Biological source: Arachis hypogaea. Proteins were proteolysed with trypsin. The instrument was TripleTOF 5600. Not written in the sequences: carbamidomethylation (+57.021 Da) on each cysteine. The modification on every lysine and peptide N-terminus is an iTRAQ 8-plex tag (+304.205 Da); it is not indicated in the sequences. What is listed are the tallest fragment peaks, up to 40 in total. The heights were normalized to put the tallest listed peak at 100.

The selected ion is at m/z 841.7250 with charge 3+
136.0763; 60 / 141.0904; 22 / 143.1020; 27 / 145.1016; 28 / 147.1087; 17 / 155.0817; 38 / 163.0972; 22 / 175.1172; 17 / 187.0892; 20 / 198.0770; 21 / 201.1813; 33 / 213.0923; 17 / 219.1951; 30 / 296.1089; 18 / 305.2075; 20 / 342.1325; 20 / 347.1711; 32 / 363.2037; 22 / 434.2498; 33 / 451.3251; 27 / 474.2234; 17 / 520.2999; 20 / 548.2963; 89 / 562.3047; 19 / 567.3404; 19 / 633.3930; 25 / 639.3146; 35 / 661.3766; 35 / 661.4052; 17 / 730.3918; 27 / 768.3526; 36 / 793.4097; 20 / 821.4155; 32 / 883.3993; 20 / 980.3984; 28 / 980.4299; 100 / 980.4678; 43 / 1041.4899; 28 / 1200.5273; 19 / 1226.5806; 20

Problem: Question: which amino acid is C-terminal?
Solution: The residue is arginine (R).

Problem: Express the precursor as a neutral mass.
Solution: From (m/z − 1.00728) × 3 we get 2522.153 Da.

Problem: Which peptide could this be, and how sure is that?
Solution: NELCYGQGPGYPDEFESTR (99%)

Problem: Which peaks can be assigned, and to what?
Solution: {"980.4299": "y8", "548.2963": "b2", "136.0763": "immonium Y", "155.0817": "int. GP", "768.3526": "y6", "661.3766": "b3", "639.3146": "y5", "821.4155": "b4", "1041.4899": "b6", "633.3930": "a3", "363.2037": "y3", "342.1325": "int. PDE", "520.2999": "a2", "1226.5806": "b8", "1200.5273": "y10", "175.1172": "y1", "474.2234": "y4-H2O"}

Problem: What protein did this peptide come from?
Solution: Neutral ceramidase (Ahy_B01g051935, A0A445AN70), residues 381 to 399; number of other genes with the same peptide: 1.

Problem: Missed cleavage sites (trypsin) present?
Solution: There are none.

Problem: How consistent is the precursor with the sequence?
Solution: The m/z calculates to 841.7182, so the error is +8.1 ppm.

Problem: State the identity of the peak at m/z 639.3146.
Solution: m/z: 639.3146 | Ion: y5 | Description: the last 5 residues (FESTR), charge 1+